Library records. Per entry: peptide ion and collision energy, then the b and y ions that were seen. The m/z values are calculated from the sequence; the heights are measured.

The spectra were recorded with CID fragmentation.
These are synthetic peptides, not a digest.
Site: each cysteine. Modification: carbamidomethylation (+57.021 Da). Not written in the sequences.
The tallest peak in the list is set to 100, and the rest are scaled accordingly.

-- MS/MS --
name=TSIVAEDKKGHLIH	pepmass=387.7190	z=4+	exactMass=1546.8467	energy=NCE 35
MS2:
#1 156.077,4 "y1"
#2 189.087,16 "b2"
#3 191.626,1 "y3^2"
#4 235.478,1 "y6^3"
#5 260.156,1 "y4^2"
#6 269.161,1 "y2"
#7 278.177,11 "y7^3"
#8 288.666,1 "y5^2"
#9 302.171,1 "b3"
#10 316.519,41 "y8^3"
#11 324.850,1 "b9^3"
#12 343.857,1 "b10^3"
#13 352.714,3 "y6^2"
#14 359.533,1 "y9^3"
#15 401.239,1 "b4"
#16 416.761,100 "y7^2"
#17 427.238,1 "b12^3"
#18 472.277,2 "b5"
#19 474.275,7 "y8^2"
#20 482.940,93 "y13^3"
#21 486.772,24 "b9^2"
#22 519.304,1 "y4"
#23 538.796,4 "y9^2"
#24 574.315,34 "y10^2"
#25 576.325,2 "y5"
#26 601.319,1 "b6"
#27 623.849,15 "y11^2"
#28 640.354,1 "b12^2"
#29 680.391,1 "y12^2"
#30 696.896,1 "b13^2"
#31 704.420,1 "y6"
#32 716.346,1 "b7"
#33 832.515,1 "y7"
#34 844.441,1 "b8"
#35 947.542,1 "y8"

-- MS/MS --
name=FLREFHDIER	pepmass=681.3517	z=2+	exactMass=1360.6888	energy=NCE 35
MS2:
#1 261.160,1 "b2"
#2 304.162,2 "y2"
#3 335.169,1 "y5^2"
#4 347.190,1 "b5^2"
#5 408.704,1 "y6^2"
#6 415.719,2 "b6^2"
#7 417.246,60 "y3"
#8 417.261,60 "b3"
#9 473.225,11 "y7^2"
#10 473.233,11 "b7^2"
#11 529.775,6 "b8^2"
#12 532.273,7 "y4"
#13 546.303,5 "b4"
#14 551.275,3 "y8^2"
#15 594.296,9 "b9^2"
#16 607.817,3 "y9^2"
#17 669.331,6 "y5"
#18 693.372,3 "b5"
#19 816.400,10 "y6"
#20 830.431,8 "b6"
#21 945.442,100 "y7"
#22 945.458,100 "b7"
#23 1058.542,5 "b8"
#24 1101.544,1 "y8"
#25 1187.584,21 "b9"
#26 1214.628,1 "y9"

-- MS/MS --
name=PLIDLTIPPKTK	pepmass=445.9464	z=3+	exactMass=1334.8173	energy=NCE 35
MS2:
#1 147.113,1 "y1"
#2 188.631,1 "y3^2"
#3 211.144,5 "b2"
#4 237.158,1 "y4^2"
#5 248.160,1 "y2"
#6 285.684,58 "y5^2"
#7 324.228,2 "b3"
#8 342.226,4 "y6^2"
#9 376.255,1 "y3"
#10 392.750,1 "y7^2"
#11 439.255,9 "b4"
#12 449.292,1 "y8^2"
#13 473.308,15 "y4"
#14 506.806,3 "y9^2"
#15 544.839,1 "b10^2"
#16 552.339,12 "b5"
#17 563.348,26 "y10^2"
#18 570.361,100 "y5"
#19 595.363,1 "b11^2"
#20 619.890,9 "y11^2"
#21 653.387,35 "b6"
#22 683.445,4 "y6"
#23 766.471,5 "b7"
#24 784.493,1 "y7"
#25 897.577,1 "y8"
#26 1012.604,1 "y9"
#27 1088.671,1 "b10"

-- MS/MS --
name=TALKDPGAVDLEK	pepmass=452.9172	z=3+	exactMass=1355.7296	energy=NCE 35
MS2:
#1 147.113,1 "y1"
#2 173.092,9 "b2"
#3 252.637,1 "y4^2"
#4 265.153,1 "b5^2"
#5 276.155,1 "y2"
#6 286.176,1 "b3"
#7 302.171,5 "y5^2"
#8 313.679,1 "b6^2"
#9 337.690,2 "y6^2"
#10 342.190,3 "b7^2"
#11 366.200,1 "y7^2"
#12 377.708,5 "b8^2"
#13 389.239,2 "y3"
#14 414.271,1 "b4"
#15 414.727,4 "y8^2"
#16 427.243,3 "b9^2"
#17 472.240,1 "y9^2"
#18 484.756,1 "b10^2"
#19 504.266,9 "y4"
#20 529.298,2 "b5"
#21 536.288,5 "y10^2"
#22 541.298,1 "b11^2"
#23 592.830,100 "y11^2"
#24 603.335,8 "y5"
#25 605.819,1 "b12^2"
#26 626.351,1 "b6"
#27 628.348,8 "y12^2"
#28 674.372,3 "y6"
#29 683.372,3 "b7"
#30 731.393,1 "y7"
#31 754.409,6 "b8"
#32 828.446,2 "y8"
#33 853.478,1 "b9"
#34 943.473,2 "y9"
#35 968.505,1 "b10"
#36 1081.589,1 "b11"

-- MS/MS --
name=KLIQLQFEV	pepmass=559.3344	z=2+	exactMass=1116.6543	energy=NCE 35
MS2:
#1 242.168,4 "b4^2"
#2 242.186,4 "b2"
#3 247.129,6 "y2"
#4 355.270,25 "b3"
#5 362.739,1 "b6^2"
#6 394.197,28 "y3"
#7 436.274,9 "b7^2"
#8 483.329,24 "b4"
#9 500.795,100 "b8^2"
#10 522.256,24 "y4"
#11 596.413,41 "b5"
#12 635.340,17 "y5"
#13 724.472,57 "b6"
#14 763.398,22 "y6"
#15 871.540,30 "b7"
#16 876.483,4 "y7"
#17 989.567,1 "y8"
#18 1000.583,39 "b8"

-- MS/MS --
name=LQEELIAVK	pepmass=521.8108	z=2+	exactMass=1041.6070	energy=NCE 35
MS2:
#1 147.113,1 "y1"
#2 242.150,28 "b2"
#3 246.181,2 "y2"
#4 272.197,1 "y5^2"
#5 317.218,9 "y3"
#6 371.193,5 "b3"
#7 401.239,1 "y7^2"
#8 430.302,6 "y4"
#9 465.269,11 "y8^2"
#10 500.235,2 "b4"
#11 543.386,5 "y5"
#12 613.319,3 "b5"
#13 672.429,12 "y6"
#14 726.403,6 "b6"
#15 797.440,2 "b7"
#16 801.472,100 "y7"
#17 896.509,7 "b8"
#18 929.530,2 "y8"

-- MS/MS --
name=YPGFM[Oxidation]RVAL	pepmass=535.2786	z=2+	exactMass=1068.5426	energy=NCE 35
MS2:
#1 203.139,3 "y2"
#2 261.123,7 "b2"
#3 302.207,1 "y3"
#4 303.176,1 "y5^2"
#5 318.145,2 "b3"
#6 376.710,1 "y6^2"
#7 384.679,2 "b6^2"
#8 405.221,6 "y7^2"
#9 434.213,10 "b7^2"
#10 453.747,100 "y8^2"
#11 458.309,4 "y4"
#12 465.213,4 "b4"
#13 469.731,34 "b8^2"
#14 605.344,8 "y5"
#15 612.249,1 "b5"
#16 752.412,4 "y6"
#17 768.350,1 "b6"
#18 809.434,29 "y7"
#19 867.418,4 "b7"
#20 906.487,4 "y8"
#21 938.455,2 "b8"